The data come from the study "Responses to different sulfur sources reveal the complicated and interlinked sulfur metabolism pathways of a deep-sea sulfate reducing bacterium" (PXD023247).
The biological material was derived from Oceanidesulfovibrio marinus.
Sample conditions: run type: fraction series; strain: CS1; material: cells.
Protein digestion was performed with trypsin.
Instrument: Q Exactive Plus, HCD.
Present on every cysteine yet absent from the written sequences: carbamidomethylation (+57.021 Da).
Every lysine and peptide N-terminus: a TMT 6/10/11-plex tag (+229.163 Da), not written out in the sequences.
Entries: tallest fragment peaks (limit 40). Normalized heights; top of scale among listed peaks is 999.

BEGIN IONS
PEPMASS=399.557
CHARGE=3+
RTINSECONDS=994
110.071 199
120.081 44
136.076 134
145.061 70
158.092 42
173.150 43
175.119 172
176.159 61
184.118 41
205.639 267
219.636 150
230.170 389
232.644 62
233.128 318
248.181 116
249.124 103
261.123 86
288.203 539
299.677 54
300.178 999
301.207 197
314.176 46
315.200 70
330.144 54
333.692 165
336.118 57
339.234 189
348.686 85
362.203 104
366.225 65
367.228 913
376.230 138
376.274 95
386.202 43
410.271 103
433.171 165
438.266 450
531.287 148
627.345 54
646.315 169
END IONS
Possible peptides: {"AHLDGADLR": "99%"}
PTMs: only the fixed ones | Calculated mass: 1195.6512 Da | Share of listed intensity explained: 40% | Cleavages seen: 7 of 8 | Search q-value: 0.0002 | Protein: Pentapeptide repeat-containing protein (E8L03_19840, A0ABX6NK36) | Observed mass: 1195.649 Da | Order not shown by the fragments: A6-D7
Fragment matches: immonium H at 110.071, y(1)-NH3 at 158.092, y(1) at 175.119, b(2)^2 at 219.636, cleaved tag at 230.170, y(2) at 288.203, b(1) at 301.207, b(4)^2 at 333.692, b(5)^2 at 362.203, y(3)-NH3 at 386.202, a(2) at 410.271, b(2) at 438.266, y(5) at 531.287, y(6) at 646.315